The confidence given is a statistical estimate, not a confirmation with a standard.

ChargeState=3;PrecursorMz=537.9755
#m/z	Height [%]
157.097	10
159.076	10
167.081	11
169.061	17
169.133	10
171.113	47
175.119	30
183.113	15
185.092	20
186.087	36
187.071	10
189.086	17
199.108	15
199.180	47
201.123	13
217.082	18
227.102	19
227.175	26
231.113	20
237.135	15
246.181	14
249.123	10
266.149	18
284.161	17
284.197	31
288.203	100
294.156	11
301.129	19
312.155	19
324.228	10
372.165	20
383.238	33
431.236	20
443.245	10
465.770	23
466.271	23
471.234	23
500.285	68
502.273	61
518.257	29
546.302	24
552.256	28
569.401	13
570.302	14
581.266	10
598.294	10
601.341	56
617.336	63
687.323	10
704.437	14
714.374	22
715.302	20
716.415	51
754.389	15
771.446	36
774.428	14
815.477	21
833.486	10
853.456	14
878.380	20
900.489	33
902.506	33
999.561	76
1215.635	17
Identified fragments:
246.181,y2
383.238,y3
546.302,y4
617.336,y5
815.477,y7
902.506,y8
999.561,y9
500.285,y9++
1215.635,y11
171.113,b2
284.197,b3
443.245,y8-NH3++
266.149,PSV-H2O internal
284.161,PSV internal
372.165,AYH internal
471.234,VAYH internal
First choice: GIILSEPSVVAYHVK
P(correct): 0.99
Monoisotopic mass: 1610.9032 Da | Precursor error: +0.9 ppm | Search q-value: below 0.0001 | Protein: Cell shape-determining protein MreB (mreB, Q5LWC2) | Organism: Ruegeria pomeroyi | Precursor neutral mass: 1610.905 Da

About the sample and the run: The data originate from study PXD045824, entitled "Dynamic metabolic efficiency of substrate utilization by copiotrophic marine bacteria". Species listed for the study: Alteromonas macleodii and Ruegeria pomeroyi DSS-3. Recorded for this sample: strain: DSS-3; material: cells; medium: glucose + acetate. The digest was prepared with trypsin. MS/MS acquired on Orbitrap Fusion.